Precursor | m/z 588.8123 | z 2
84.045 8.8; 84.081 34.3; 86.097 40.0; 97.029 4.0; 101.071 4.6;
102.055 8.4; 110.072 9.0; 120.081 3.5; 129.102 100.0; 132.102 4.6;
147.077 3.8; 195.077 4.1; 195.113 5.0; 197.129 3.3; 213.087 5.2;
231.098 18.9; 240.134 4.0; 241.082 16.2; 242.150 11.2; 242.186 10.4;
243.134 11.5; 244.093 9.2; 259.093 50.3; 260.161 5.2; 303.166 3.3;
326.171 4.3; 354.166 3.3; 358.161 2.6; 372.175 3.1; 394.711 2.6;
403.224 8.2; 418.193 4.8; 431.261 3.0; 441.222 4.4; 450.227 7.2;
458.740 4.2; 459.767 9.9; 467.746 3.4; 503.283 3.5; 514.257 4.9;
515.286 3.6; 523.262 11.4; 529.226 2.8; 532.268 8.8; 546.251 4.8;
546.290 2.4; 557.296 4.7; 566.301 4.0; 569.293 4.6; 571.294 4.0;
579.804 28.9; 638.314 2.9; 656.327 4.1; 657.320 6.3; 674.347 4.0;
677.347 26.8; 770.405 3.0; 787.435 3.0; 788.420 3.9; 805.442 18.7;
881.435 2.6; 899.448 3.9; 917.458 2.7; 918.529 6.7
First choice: EEIKSSKDQL, 99%
Calculated monoisotopic mass: 1175.6034 Da
Share of listed intensity explained: 66%
Bond coverage: 6 of 9
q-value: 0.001
Source protein: Centromere protein F (CENPF, P49454)
Residues: 2655-2664
Species: Homo sapiens
Precursor neutral mass: 1175.610 Da
Residues the ladder does not order: K7-D8
Matched peaks:
mz,ion
84.05,E-H2O immonium
84.08,K-NH3 immonium
86.10,L/I immonium
101.07,Q immonium
102.06,a1+
132.10,y1+
231.10,a2+
241.08,b2-H2O+
242.15,y2-H2O+
242.19,internal IK
243.13,y2-NH3+
244.09,internal DQ
259.09,b2+
260.16,y2+
303.17,internal KSS
354.17,b3-H2O+
358.16,y3-NH3+
372.18,b3+
394.71,y7-NH3++
403.22,y7++
418.19,internal SSKD
431.26,internal KSSK
450.23,b8-H2O++
459.77,y8++
503.28,y4+
514.26,b9-H2O++
515.29,y9-H2O++
523.26,b9++
569.29,b5-H2O+
579.80,precursor-H2O++
656.33,b6-H2O+
677.35,y6+
787.44,y7-H2O+
788.42,y7-NH3+
805.44,y7+
899.45,b8-H2O+
917.46,b8+
918.53,y8+

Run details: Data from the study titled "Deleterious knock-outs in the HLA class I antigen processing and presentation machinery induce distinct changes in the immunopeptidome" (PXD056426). The material is from Homo sapiens. Recorded for this sample: strain: HAP1; material: cultured cells; extract: HLA class I immunopeptides (W6/32 immunoprecipitation). No protease step here; the peptides were measured undigested. Instrument: Q Exactive HF; fragmentation: HCD.